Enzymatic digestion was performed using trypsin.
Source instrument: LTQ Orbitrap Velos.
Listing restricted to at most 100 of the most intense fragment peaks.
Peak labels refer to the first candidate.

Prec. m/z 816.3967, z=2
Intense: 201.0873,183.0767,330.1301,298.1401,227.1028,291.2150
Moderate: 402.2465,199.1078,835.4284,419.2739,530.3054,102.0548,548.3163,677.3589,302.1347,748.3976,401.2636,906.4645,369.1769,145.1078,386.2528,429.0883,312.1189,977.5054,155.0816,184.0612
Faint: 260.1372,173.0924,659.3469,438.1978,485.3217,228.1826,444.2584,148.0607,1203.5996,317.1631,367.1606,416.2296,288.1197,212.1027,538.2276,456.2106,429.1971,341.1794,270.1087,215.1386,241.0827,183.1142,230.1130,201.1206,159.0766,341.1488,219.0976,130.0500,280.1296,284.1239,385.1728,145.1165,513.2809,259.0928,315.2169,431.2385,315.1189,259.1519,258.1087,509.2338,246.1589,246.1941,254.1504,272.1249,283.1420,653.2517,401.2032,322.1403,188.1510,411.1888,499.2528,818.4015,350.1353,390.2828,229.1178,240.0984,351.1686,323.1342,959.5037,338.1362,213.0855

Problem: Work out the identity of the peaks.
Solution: 102.0548: a1; 130.0500: b1; 145.1078: whole tag; 159.0766: internal-AS; 173.0924: a2; 183.0767: b2-H2O; 199.1078: internal-PE-CO; 201.0873: b2; 212.1027: internal-AAS-H2O; 227.1028: internal-PE; 229.1178: internal-EV; 230.1130: internal-AAS; 240.0984: internal-EQ-H2O; 241.0827: internal-EE-H2O; 258.1087: internal-EQ; 259.0928: internal-EE; 270.1087: internal-SAE-H2O; 272.1249: internal-EAA; 280.1296: internal-PEA-H2O; 288.1197: internal-SAE; 291.2150: y1; 298.1401: internal-PEA; 302.1347: a3; 312.1189: b3-H2O; 330.1301: b3; 369.1769: internal-PEAA; 401.2032: a4; 401.2636: y2-H2O; 402.2465: y2-NH3; 411.1888: b4-H2O; 419.2739: y2; 429.1971: b4; 456.2106: internal-PEAAS; 530.3054: y3-H2O; 548.3163: y3; 659.3469: y4-H2O; 677.3589: y4; 748.3976: y5; 818.4015: y6-NH3; 835.4284: y6; 906.4645: y7; 977.5054: y8; 1203.5996: y10

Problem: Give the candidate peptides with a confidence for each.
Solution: (ac)-SAEVPEAASAEEQK(itraq4)
Assignment confidence: confident, 99%
Competing matches: none found

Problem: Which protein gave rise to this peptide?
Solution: cAMP-regulated phosphoprotein 19 (ARPP19, P56211), residues 2 to 15.

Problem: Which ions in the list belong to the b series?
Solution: b1, b2, b3 and b4.

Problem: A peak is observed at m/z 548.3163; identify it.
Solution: m/z 548.3163 represents y3, namely the last 3 residues (EQK), charge 1+.